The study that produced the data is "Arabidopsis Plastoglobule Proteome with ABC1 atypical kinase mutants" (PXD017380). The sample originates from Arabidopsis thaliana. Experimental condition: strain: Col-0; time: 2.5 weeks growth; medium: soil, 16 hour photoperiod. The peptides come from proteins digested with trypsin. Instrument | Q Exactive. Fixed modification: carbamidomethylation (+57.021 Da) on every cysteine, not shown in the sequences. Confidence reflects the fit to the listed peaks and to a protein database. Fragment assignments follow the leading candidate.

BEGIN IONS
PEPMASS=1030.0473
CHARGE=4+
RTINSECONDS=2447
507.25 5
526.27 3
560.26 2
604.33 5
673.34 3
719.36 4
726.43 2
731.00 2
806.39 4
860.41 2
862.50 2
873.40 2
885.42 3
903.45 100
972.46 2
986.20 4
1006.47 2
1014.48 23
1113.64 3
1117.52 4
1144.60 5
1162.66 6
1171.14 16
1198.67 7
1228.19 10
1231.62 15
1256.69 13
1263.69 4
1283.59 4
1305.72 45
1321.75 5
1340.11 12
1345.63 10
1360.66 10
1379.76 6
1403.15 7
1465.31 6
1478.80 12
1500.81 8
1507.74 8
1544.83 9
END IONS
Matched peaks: 604.33 -> y6; 719.36 -> y7 +D; 806.39 -> y8 +S; 903.45 -> y9 +P; 1144.60 -> y11 +LQ; 1231.62 -> y12 +S; 1360.66 -> y13 +E; 1507.74 -> y14 +F; 1171.14 -> b23++; 1305.72 -> b26++ +IGV; 1014.48 -> y10-NH3; 507.25 -> y10-H2O++; 526.27 -> b6-H2O; 1478.80 -> b29-NH3++
ID: NTAASVGEITLKVTKSKPETGEVIGVFESLQPSDTDLGAK
Probability correct: 0.60